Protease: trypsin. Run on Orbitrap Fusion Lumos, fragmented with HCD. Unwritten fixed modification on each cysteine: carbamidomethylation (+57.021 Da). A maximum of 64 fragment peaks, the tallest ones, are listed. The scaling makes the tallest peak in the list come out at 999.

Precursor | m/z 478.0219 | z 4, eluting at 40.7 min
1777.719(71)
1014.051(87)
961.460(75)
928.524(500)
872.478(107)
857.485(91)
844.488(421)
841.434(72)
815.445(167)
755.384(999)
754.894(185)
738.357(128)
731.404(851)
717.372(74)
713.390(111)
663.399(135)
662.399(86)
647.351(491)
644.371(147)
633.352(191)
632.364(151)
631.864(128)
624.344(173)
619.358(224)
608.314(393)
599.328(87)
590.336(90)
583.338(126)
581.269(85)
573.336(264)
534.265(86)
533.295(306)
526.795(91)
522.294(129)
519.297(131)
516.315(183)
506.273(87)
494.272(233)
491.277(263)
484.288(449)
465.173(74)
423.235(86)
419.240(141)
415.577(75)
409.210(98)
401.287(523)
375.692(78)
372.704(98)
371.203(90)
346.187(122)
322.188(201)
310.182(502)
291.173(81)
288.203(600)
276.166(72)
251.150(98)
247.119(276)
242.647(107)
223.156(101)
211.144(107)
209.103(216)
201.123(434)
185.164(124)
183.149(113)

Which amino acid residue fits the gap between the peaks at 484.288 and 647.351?
The difference is 163.063, which corresponds to tyrosine (Y), residue mass 163.063.

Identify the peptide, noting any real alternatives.
LVRDYPLAHLSAGDLLR - 99%

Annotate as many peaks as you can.
mz,ion
731.40,y7
288.20,y2
401.29,y3
928.52,b8
647.35,b5
484.29,b4
201.12,int. LS
844.49,y8
533.30,b9 2+
573.34,y5
491.28,y9 2+
619.36,a5
209.10,int. AH
322.19,int. LAH
633.35,b11 2+
754.89,b14 2+
516.32,y4
624.34,b11-H2O 2+
632.36,y12 2+ 13C
644.37,y6
419.24,int. PLAH
631.86,y12 2+
583.34,y11 2+
185.16,a2
183.15,int. PL-CO
713.39,y13 2+
211.14,int. PL
242.65,b4 2+
223.16,int. HL-CO
251.15,int. HL
372.70,b6 2+
526.80,y10 2+
857.49,b7
371.20,int. VRD
599.33,y16 3+
534.27,int. VRDY

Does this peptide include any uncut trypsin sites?
1, namely after R3.

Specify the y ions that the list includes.
y2, y3, y4, y5, y6, y7, y8, y9, y10, y11, y12, y13 and y16.

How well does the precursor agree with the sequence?
m/z (calc) = 478.0218; error = +0.2 ppm.